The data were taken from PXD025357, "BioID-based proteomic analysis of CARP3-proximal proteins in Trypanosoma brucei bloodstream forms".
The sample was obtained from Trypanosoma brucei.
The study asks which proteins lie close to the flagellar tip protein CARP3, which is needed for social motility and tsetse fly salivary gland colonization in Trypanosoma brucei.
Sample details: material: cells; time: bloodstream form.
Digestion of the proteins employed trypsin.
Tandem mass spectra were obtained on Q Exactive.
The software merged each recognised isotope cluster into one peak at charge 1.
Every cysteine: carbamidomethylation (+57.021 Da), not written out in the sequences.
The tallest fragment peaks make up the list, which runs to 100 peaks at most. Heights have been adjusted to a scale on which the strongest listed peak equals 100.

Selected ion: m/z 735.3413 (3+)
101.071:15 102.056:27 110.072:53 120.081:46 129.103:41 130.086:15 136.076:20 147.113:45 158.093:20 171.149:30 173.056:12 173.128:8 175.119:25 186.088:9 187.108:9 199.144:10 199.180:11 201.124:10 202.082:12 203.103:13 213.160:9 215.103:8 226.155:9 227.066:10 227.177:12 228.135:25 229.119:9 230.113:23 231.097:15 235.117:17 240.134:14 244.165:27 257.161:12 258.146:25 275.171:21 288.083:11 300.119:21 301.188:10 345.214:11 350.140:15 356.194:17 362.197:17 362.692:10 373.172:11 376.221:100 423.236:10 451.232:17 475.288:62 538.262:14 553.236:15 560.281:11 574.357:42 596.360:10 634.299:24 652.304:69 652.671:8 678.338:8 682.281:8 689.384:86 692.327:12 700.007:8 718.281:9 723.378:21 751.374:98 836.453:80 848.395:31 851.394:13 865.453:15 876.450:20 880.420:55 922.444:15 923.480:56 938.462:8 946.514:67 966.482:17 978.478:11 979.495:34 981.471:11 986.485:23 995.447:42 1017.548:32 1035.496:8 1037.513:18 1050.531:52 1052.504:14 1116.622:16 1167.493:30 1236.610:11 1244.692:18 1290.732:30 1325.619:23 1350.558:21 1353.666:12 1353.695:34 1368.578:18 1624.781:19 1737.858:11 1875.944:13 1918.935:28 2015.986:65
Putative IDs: {"VVDHSNVEDGDNSFDVVTQK": 0.99}
Formula: C92H142N26O37
Calculated mass: 2203.0029 Da
Explained intensity: 54%
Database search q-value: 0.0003
From protein: PH domain-containing protein (Tb11.01.4480, Q382R7)
Location: 455-474
Species: Trypanosoma brucei
Neutral mass: 2203.002 Da
Labelled peaks: imm(Q) = 101.071; imm(E) = 102.056; imm(H) = 110.072; imm(F) = 120.081; y1-H2O = 129.103; y1-NH3 = 130.086; y1 = 147.113; a2 = 171.149; DG internal = 173.056; VT-CO internal = 173.128; VD-CO internal = 187.108; b2 = 199.144; VT internal = 201.124; SN internal = 202.082; VD internal = 215.103; VE internal = 229.119; TQ internal = 230.113; y2-H2O = 257.161; y2-NH3 = 258.146; y2 = 275.171; DGD internal = 288.083; y3 = 376.221; a4 = 423.236; b4 = 451.232; y4 = 475.288; b5 = 538.262; y5 = 574.357; b6-H2O = 634.299; b6 = 652.304; y6 = 689.384; a7 = 723.378; b7 = 751.374; y7 = 836.453; b8 = 880.420; y8 = 923.480; b9 = 995.447; b11 = 1167.493; b13-H2O = 1350.558; b13 = 1368.578